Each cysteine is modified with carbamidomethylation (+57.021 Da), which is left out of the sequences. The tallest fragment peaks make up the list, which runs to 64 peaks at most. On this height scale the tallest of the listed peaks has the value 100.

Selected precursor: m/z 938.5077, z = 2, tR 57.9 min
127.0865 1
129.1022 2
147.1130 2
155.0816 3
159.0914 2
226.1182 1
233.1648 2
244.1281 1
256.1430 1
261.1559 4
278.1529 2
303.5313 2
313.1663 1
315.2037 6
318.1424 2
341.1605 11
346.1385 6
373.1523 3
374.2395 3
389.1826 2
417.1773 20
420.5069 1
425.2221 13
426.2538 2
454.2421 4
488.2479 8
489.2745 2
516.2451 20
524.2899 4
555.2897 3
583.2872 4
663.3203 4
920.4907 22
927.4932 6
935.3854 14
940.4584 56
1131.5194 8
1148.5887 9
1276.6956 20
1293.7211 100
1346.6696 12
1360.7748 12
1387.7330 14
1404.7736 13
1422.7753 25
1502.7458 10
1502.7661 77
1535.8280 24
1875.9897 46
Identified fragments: 147.11 [y1], 261.16 [y2], 374.24 [y3], 489.27 [y4], 927.49 [y9], 1293.72 [y12], 1422.78 [y13], 1535.83 [y14], 155.08 [b2], 341.16 [b3], 454.24 [b4], 583.29 [b5], 1387.73 [b13], 1502.77 [b14], 129.10 [y1-H2O], 244.13 [y2-NH3], 1276.70 [y12-NH3], 1404.77 [y13-H2O], 127.09 [a2], 313.17 [a3], 555.29 [a5], 425.22 [internal RGPN], 159.09 [immonium W]
Peptide: GPWLEPLRGPNGLDLNK, almost certain, 99%
Formula: C85H134N24O24
Theoretical neutral mass: 1875.0003 Da
Explained intensity: 55%
Cleavages seen: 9 of 16
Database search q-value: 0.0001
Protein's organism: Chlamydomonas reinhardtii
Observed mass: 1875.001 Da
Residues whose order the peaks leave open: G1-P2, P6-R8, G9-L13

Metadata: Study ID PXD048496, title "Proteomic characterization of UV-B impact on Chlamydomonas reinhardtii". The biological source of the sample is Chlamydomonas reinhardtii. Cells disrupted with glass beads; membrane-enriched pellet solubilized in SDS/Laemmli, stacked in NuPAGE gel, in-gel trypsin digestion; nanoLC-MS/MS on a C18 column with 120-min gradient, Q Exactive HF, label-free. Experimental condition: material: cells, membrane-enriched pellet; treatment: control (UV-B blocked); time: 16 h; medium: High Salt Medium. The proteins had been digested by trypsin. Note that the instrument was Q Exactive HF.